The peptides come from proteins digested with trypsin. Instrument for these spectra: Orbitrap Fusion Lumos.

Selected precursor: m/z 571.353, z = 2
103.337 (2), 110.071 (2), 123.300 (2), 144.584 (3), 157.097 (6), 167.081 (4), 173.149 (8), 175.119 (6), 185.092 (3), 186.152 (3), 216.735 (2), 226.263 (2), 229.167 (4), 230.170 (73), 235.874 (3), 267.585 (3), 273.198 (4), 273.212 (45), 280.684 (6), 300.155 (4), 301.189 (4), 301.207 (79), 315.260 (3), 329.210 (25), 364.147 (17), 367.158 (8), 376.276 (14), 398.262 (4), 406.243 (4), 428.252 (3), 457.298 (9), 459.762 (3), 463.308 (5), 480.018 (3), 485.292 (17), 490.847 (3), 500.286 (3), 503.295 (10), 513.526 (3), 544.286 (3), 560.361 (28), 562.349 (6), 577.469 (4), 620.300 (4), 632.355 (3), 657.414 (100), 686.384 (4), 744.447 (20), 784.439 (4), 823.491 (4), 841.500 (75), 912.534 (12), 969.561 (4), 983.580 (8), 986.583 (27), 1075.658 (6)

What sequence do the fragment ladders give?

With a charge of 2+, the precursor at m/z 571.353 amounts to 1140.691 Da as a neutral molecule.

Reading the y ions from the C-terminus, with water plus a proton (19.018) as the start:
y1 376.276: +357.258 = K(+229.16)
y2 463.308: +87.032 = S
y3 560.361: +97.053 = P
y4 657.414: +97.053 = P
y5 744.447: +87.033 = S
y6 841.500: +97.053 = P
Subtracting the last y ion from MH+: 300.20 = A with the terminal +229.16

b-ion ladder, read starting at the N-terminus, from a single proton (1.007):
b1 301.207: +300.200 = A with the terminal +229.16
b2 398.262: +97.055 = P
b3 485.292: +87.030 = S

We match the spectrum to (+229.16)-APSPPSK(+229.16), calculated mass 1140.691 Da.

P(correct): 0.99
Peak labels: 157.097 (internal PS-CO), 167.081 (internal PS-H2O), 185.092 (internal PS), 230.170 (whole tag), 273.212 (a1), 301.207 (b1), 329.210 (y4++), 376.276 (y1), 398.262 (b2), 457.298 (a3), 463.308 (y2), 485.292 (b3), 560.361 (y3), 562.349 (p-H2O++), 657.414 (y4), 744.447 (y5), 823.491 (y6-H2O), 841.500 (y6)